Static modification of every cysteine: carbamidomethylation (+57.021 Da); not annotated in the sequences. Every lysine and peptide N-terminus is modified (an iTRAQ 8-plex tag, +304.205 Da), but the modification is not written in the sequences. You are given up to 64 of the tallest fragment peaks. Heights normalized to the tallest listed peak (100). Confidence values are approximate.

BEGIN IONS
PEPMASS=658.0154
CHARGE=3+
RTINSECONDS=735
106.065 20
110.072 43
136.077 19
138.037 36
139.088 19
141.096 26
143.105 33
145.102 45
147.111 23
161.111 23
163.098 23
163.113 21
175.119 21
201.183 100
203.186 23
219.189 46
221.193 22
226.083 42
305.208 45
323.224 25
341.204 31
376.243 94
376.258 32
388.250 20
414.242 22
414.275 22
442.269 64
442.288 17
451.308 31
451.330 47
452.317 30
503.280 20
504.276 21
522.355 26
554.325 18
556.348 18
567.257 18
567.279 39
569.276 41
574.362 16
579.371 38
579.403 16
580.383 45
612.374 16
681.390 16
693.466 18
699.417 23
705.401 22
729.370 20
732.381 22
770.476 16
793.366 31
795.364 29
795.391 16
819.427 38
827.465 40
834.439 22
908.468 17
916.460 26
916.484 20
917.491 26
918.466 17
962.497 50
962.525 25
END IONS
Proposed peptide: HIGSVEEPSTDEVIR
ID confidence: very strong
Elemental formula: C77[13C]7H138N23[15N]O30; Calculated monoisotopic mass: 1971.0216 Da; Explained intensity: 17%; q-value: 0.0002; Organism: Arachis hypogaea; Observed mass: 1971.024 Da; Residues the ladder does not order: I2-G3, V5-E7, T10-I14
Interpreted peaks: [(110.072, "Imm-H"), (175.119, "y(1)"), (341.204, "b(4)-18^2+"), (414.275, "a(1)"), (442.269, "b(1)"), (612.374, "b(3)"), (681.390, "b(4)-18"), (699.417, "b(4)"), (732.381, "y(6)"), (819.427, "y(7)"), (916.484, "y(8)")]

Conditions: Sample organism: Arachis hypogaea. The sample: run type: fraction series; material: shell; extract: high-pH reversed-phase peptide fraction; itraq channels: mixed treatment conditions. Digested with trypsin. Instrument used: TripleTOF 5600.